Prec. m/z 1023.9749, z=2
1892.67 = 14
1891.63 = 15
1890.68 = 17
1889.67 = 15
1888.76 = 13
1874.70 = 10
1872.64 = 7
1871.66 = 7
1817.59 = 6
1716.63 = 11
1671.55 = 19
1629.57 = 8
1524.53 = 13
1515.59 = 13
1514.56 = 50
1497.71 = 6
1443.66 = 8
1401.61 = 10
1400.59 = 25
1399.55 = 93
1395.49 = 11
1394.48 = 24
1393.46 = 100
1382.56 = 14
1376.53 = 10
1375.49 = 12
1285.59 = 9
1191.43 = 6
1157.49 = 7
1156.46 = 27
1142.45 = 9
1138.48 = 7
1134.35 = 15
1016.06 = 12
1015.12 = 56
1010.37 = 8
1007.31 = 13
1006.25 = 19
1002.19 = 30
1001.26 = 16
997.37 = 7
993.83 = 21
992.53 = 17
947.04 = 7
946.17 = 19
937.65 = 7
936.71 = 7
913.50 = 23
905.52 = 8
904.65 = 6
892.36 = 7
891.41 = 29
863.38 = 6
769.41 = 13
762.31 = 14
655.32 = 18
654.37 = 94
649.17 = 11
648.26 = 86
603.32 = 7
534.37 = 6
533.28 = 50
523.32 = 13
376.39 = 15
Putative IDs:
1) [TMT6plex]-TSDDNEENGSDMFK[TMT6plex] [99%]
Calculated monoisotopic mass: 2045.9254 Da
Error: +4.8 ppm
Intensity explained: 72%
Bonds covered: 12 of 13
Stretches of unproven order: E7-N8
Explained peaks: [(376.39, "y1"), (523.32, "y2"), (654.37, "y3"), (769.41, "y4"), (913.50, "y6"), (1156.46, "y8"), (1285.59, "y9"), (1399.55, "y10"), (1514.56, "y11"), (1629.57, "y12"), (1716.63, "y13"), (533.28, "b3"), (648.26, "b4"), (762.31, "b5"), (891.41, "b6"), (1134.35, "b8"), (1191.43, "b9"), (1393.46, "b11"), (1524.53, "b12"), (1671.55, "b13"), (1010.37, "y7-NH3"), (1138.48, "y8-H2O"), (1382.56, "y10-NH3"), (1497.71, "y11-NH3"), (1375.49, "b11-H2O"), (863.38, "a6"), (1015.12, "precursor-H2O++"), (534.37, "b3 13C"), (649.17, "b4 13C"), (655.32, "y3 13C"), (892.36, "b6 13C"), (1157.49, "y8 13C"), (1394.48, "b11 13C"), (1400.59, "y10 13C"), (1515.59, "y11 13C")]

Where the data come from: The sample was obtained from Mus musculus. The protease used was trypsin. MS instrument: LTQ Orbitrap Velos | fragmentation: CID. Fragment m/z values are accurate only to about 0.5.